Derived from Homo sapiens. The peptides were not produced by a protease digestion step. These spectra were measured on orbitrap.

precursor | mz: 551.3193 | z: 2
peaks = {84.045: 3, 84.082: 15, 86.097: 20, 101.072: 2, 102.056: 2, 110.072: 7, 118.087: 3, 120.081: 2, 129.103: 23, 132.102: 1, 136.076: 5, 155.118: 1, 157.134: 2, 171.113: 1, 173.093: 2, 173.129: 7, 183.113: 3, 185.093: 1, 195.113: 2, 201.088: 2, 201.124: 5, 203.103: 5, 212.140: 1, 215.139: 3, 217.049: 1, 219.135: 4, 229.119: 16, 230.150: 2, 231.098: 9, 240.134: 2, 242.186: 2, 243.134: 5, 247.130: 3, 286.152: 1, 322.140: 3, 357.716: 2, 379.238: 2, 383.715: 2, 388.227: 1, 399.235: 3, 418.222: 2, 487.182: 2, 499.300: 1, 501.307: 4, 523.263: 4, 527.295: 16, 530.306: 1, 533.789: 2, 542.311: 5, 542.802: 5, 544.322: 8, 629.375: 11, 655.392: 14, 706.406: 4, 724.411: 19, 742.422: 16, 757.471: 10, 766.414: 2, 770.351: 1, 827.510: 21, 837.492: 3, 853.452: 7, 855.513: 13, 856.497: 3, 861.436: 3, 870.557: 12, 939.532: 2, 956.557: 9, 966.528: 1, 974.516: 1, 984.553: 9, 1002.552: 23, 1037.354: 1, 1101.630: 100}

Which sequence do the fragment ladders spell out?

Taking the precursor at m/z 551.3193 with its charge of 2+, we get a neutral mass of 1100.624 Da.

b-ion series, N-terminus onward, starting at 1.007 (a proton):
b2 286.152: +285.145 = possibly E + R, or V + W
b3 399.235: +113.083 = L/I
b4 527.295: +128.060 = Q
b5 655.392: +128.097 = K
b6 742.422: +87.030 = S
b7 855.513: +113.091 = L/I
b8 984.553: +129.040 = E
The gap from the last b ion to the whole peptide (MH+, less water) is 99.07, which corresponds to V

Together the steps give (285.145 Da)LQKSLEV, with each open stretch written as its mass. Leu and Ile weigh the same, so both are written L.

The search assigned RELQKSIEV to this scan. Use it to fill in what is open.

- RE: calculated 285.144, observed 285.145
The peptide's calculated mass is 1100.619 Da.

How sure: firm, 99%
Ion assignments:
y1 118.087
y2 247.130
b2 286.152
b3 399.235
b4 527.295
b5 655.392
b6 742.422
b7 855.513
b8 984.553
y2-H2O 229.119
b6-H2O 724.411
b7-H2O 837.492
a4 499.300
a7 827.510
a8 956.557
parent-H2O^2 542.311
parent-NH3^2 542.802
parent 1101.630
imm E-H2O 84.045
imm K-NH3 84.082
imm L/I 86.097
imm Q 101.072
imm E 102.056